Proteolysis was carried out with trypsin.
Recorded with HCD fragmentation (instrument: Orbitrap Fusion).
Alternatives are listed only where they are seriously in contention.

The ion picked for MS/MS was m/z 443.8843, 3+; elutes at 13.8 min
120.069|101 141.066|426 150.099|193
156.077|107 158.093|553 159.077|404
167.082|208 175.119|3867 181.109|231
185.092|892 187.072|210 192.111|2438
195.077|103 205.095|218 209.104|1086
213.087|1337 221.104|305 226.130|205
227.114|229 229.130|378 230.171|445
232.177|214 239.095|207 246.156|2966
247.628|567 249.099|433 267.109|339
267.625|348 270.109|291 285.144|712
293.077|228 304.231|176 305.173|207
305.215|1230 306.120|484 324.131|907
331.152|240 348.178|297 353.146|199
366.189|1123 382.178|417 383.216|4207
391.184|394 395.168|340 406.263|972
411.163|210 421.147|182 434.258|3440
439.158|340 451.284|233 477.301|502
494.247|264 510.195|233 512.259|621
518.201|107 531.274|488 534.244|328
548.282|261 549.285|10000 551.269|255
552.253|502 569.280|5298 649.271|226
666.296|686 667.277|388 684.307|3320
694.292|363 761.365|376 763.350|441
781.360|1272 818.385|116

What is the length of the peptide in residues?
Peptide length = 9 residues.

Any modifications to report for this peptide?
Yes, the peptide has a TMTpro tag on the N-terminus.

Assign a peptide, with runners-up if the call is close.
[TMTpro]-EDPDGEHAR, confident

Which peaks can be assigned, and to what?
158.093 y(1)-NH3, 159.077 internal-GE-CO, 175.119 y(1), 181.109 internal-HA-CO, 185.092 internal-DP-CO, 187.072 internal-GE, 192.111 y(3)^2, 209.104 internal-HA, 213.087 internal-DP, 229.130 y(2)-NH3, 246.156 y(2), 247.628 y(4)-H2O^2, 249.099 internal-EH-H2O, 267.109 internal-EH, 270.109 internal-PDG, 285.144 y(5)^2, 305.215 intact tag, 306.120 internal-GEH-H2O, 324.131 internal-GEH, 366.189 y(3)-NH3, 382.178 y(7)-H2O^2, 383.216 y(3), 391.184 y(7)^2, 395.168 internal-GEHA, 406.263 a(1), 434.258 b(1), 439.158 internal-DGEH, 494.247 y(4)-H2O, 512.259 y(4), 531.274 b(2)-H2O, 549.285 b(2), 551.269 y(5)-H2O, 552.253 y(5)-NH3, 569.280 y(5), 666.296 y(6)-H2O, 667.277 y(6)-NH3, 684.307 y(6), 761.365 b(4), 763.350 y(7)-H2O, 781.360 y(7), 818.385 b(5)

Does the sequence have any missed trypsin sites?
No site was missed.